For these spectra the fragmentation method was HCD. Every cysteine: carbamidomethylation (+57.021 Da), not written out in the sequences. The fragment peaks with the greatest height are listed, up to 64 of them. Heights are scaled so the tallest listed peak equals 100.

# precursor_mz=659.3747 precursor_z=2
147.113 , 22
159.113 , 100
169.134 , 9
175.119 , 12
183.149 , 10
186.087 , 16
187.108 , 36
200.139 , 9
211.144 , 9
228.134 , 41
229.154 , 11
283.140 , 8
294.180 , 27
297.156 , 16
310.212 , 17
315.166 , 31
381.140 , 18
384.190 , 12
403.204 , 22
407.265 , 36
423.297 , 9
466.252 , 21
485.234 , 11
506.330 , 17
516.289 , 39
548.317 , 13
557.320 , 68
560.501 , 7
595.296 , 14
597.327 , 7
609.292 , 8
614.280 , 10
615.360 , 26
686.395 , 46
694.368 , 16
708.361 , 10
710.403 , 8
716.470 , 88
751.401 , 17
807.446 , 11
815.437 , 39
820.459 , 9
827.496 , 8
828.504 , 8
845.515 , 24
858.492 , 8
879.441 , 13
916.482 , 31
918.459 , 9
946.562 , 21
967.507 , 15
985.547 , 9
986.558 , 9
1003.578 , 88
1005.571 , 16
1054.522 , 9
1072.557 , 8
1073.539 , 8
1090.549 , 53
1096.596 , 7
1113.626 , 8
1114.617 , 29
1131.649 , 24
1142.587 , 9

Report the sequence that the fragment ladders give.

The neutral mass is 1316.735 Da for the 2+ precursor at m/z 659.3747.

Take water plus a proton (19.018) as the start and read the y series from the C-terminus:
y1 147.113: +128.095 = K
y2 294.180: +147.067 = F
y3 407.265: +113.085 = L/I
y4 506.330: +99.065 = V
y6 716.470: +210.140 = a gap that may be L/I + P (this step gives no order)
y7 845.515: +129.045 = E
y8 946.562: +101.047 = T
y9 1003.578: +57.016 = G
y10 1131.649: +128.071 = Q
From: last y ion; to: whole peptide (MH+); difference: 186.09 = a gap that may be W, or S + V (this step gives no order)

The b ions, taken from the N-terminus, build up from a proton (1.007):
b2 187.108: +186.101 = a gap that may be S + V (this step gives no order)
b3 315.166: +128.058 = Q

Result: [186.101]QGTE[210.140]VLFK, incomplete where a mass is shown. Read L as L or I.

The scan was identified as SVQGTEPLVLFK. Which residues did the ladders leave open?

The gap of 186.101 is SV, calculated 186.100.
The gap of 210.140 is PL, calculated 210.137.
The whole peptide comes to 1316.734 Da, against 1316.735 measured.

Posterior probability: 99%
Interpreted peaks:
147.113	y1
294.180	y2
407.265	y3
506.330	y4
716.470	y6
845.515	y7
946.562	y8
1003.578	y9
1131.649	y10
187.108	b2
315.166	b3
827.496	y7-H2O
986.558	y9-NH3
1113.626	y10-H2O
1114.617	y10-NH3
557.320	y10-H2O(2+)
297.156	b3-H2O
159.113	a2
183.149	int PL-CO
186.087	int QG
200.139	int VQ-CO
211.144	int PL
228.134	int VQ
310.212	int PLV
423.297	int PLVL
828.504	y7-H2O isotope